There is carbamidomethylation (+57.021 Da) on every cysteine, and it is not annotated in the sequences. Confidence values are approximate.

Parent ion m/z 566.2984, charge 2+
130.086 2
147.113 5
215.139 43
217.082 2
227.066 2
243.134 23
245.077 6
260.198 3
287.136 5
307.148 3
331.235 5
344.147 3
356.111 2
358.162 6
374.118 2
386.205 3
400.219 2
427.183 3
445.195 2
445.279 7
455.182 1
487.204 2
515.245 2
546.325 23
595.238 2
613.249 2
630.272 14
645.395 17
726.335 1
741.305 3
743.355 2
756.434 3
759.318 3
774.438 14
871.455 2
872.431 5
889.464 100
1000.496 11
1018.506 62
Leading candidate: IEDEVTNAIK
ID confidence: firm, 99%
Mods: none
Error: +0.3 ppm
Matched intensity: 91%
Bonds covered: 9 of 9
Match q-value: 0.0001
Order not fixed by the main ion series: none
Assignments:
130.086 2 y1-NH3
147.113 5 y1
215.139 43 a2
217.082 2 internal ED-CO
227.066 2 internal ED-H2O
243.134 23 b2
245.077 6 internal ED
260.198 3 y2
287.136 5 internal TNA
307.148 3 unknown
331.235 5 y3
344.147 3 internal DEV
356.111 2 internal EDE-H2O
358.162 6 b3
374.118 2 internal EDE
386.205 3 internal VTNA
400.219 2 internal TNAI
427.183 3 unknown
445.195 2 internal DEVT
445.279 7 y4
455.182 1 unknown
487.204 2 b4
515.245 2 unknown
546.325 23 y5
595.238 2 unknown
613.249 2 unknown
630.272 14 unknown
645.395 17 y6
726.335 1 unknown
741.305 3 unknown
743.355 2 unknown
756.434 3 y7-H2O
759.318 3 unknown
774.438 14 y7
871.455 2 y8-H2O
872.431 5 y8-NH3
889.464 100 y8
1000.496 11 y9-H2O
1018.506 62 y9

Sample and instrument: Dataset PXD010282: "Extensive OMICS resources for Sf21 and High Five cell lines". Species listed for the study: Spodoptera frugiperda and Trichoplusia ni. Experimental condition: strain: High Five; material: cells; extract: tryptic peptides, high pH reversed-phase prefractionated; method: MaxQuant Andromeda peak list, HCD FTMS. For digestion, trypsin was used. Fragments with a clear isotope pattern were recalculated as singly charged ions.